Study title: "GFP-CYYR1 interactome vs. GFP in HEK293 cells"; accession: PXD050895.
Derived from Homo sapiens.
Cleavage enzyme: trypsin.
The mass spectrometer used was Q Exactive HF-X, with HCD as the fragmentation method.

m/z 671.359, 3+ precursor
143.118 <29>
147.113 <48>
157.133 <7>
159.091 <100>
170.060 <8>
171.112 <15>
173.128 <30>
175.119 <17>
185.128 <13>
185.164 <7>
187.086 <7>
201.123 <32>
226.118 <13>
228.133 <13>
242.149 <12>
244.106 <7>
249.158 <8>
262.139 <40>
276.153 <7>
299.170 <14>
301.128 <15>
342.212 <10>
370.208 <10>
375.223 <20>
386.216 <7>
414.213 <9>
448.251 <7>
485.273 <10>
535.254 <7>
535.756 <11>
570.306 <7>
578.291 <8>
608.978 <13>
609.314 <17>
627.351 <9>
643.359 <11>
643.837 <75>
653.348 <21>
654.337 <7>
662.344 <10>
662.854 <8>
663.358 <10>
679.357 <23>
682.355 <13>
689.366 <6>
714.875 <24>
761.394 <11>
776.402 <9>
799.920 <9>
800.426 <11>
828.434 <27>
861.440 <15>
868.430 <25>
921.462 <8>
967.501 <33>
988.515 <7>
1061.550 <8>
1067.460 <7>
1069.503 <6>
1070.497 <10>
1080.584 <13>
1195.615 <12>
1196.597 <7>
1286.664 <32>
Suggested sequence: AVWGGLAAPGASLGSGRVEEK
Confidence in the match: 0.99
Mods: none
Formula: C88H142N26O28
Calculated monoisotopic mass: 2011.0487 Da
Bonds covered: 10 of 20
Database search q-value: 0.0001
Protein match: tRNA (guanosine(18)-2'-O)-methyltransferase TARBP1 (TARBP1, Q13395)
Location: 209-229
Taxon: Homo sapiens
Precursor neutral mass: 2011.055 Da
Order not shown by the fragments: A1-V2, G5-L6, P9-A11, S12-L13, G14-E19
Fragment matches:
a2	143.118
y1	147.113
internal-LA-CO	157.133
immonium W	159.091
b2	171.112
internal-SL-CO	173.128
internal-LA	185.128
internal-SL	201.123
internal-APG	226.118
internal-GGL	228.133
internal-GLA	242.149
internal-WG	244.106
y2	276.153
internal-GGLA	299.170
internal-WGG	301.128
a4	386.216
b4	414.213
y13^2	643.837
y14^2	679.357
y15^2	714.875
y17^2	799.920
y17^2 M+1	800.426
y18^2	828.434
y8	861.440
y19^2	921.462
y10	1061.550
y13	1286.664